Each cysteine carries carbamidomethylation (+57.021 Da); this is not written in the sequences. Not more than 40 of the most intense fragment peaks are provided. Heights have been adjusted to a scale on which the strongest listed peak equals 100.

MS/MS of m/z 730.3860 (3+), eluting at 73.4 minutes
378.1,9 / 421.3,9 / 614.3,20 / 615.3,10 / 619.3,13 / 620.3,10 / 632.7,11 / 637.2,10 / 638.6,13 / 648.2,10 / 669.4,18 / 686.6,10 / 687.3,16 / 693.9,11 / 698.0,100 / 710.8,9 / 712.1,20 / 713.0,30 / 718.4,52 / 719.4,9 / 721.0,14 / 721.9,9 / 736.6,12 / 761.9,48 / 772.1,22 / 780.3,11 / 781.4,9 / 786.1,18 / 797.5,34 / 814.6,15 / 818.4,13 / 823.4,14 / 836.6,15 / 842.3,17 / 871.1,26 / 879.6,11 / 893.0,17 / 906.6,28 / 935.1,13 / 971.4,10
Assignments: y4 = 378.1, y7 +GIA = 619.3, y8 +V = 718.4, b13^2 = 736.6, b14^2 +V = 786.1, b15^2 +G = 814.6, b16^2 +I = 871.1, b17^2 +A = 906.6, b18^2 +G = 935.1, y8 M+1 = 719.4
Likeliest peptide: QVVQSPENDIVYVVGIAGSSK
Match confidence: 0.60
Lower-ranked matches: none found
Precursor neutral mass: 2188.136 Da

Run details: The proteins had been digested by trypsin. Precursors were fragmented using CID. Fragment tolerance: 0.5 m/z.